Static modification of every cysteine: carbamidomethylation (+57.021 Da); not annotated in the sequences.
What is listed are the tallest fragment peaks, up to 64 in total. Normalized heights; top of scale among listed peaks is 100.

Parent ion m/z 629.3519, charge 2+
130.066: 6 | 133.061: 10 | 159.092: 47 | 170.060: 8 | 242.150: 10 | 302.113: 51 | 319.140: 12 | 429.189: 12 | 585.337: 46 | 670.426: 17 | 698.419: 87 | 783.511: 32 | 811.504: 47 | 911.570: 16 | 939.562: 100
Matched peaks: 133.061 y1 +N; 319.140 y2 +W; 585.337 b5; 698.419 b6 +I; 811.504 b7 +I; 939.562 b8 +Q; 302.113 y2-NH3; 429.189 y3-H2O; 670.426 a6; 783.511 a7; 911.570 a8; 242.150 internal IQ; 159.092 imm(W)
Rank 1: RDSLLIIQWN
ID confidence: 99%
Molecular formula: C57H92N16O16 | Calculated monoisotopic mass: 1256.6877 Da | Intensity explained: 97% | Protein: Myosin-7 (Myh7, Q91Z83) | Residues: 808-817 | Taxon: Mus musculus | Observed mass: 1256.689 Da | Residues the ladder does not order: R1-L5

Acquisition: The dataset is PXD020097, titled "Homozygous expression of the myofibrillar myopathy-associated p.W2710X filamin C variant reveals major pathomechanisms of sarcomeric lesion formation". The analysed material came from Mus musculus. Recorded for this sample: material: soleus muscle fiber sarcoplasm, laser-microdissected; extract: tryptic digest. Cleavage enzyme: trypsin. Acquired on Q Exactive.